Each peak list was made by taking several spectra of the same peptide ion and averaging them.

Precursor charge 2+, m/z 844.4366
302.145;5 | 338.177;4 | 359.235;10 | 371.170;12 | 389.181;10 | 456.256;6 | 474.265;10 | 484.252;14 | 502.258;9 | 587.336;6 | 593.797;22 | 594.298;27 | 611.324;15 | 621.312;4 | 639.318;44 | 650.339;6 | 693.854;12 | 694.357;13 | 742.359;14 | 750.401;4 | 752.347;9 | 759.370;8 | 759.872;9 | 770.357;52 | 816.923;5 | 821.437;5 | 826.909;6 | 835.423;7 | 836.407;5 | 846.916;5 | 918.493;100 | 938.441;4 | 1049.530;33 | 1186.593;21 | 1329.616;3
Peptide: GLMSIHMPAYLDALR [99%]
Modifications: none; Chemical formula: C75H122N20O20S2; Calculated mass: 1686.8586 Da; Order not fixed by the main ion series: G1-L2, A13-R15
Fragment matches:
y8	918.493
b7	770.357
b6	639.318
y9	1049.530
y10(2+) 13C	594.298
y10(2+)	593.797
y10	1186.593
a6	611.324
b5-18	484.252
a7	742.359
y12(2+) 13C	694.357
b4-18	371.170
y12(2+)	693.854
b4	389.181
y3	359.235
y4	474.265
y13(2+) 13C	759.872
b7-18	752.347
b5	502.258
y13(2+)	759.370
precursor-18(2+)	835.423
y4-18	456.256
y5	587.336
y11(2+)	650.339
b3	302.145
y7	821.437
int. SIH	338.177
b9	938.441
y6	750.401
b6-18	621.312
b12	1329.616

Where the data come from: Biological source: Zea mays. Fragmentation method: CID.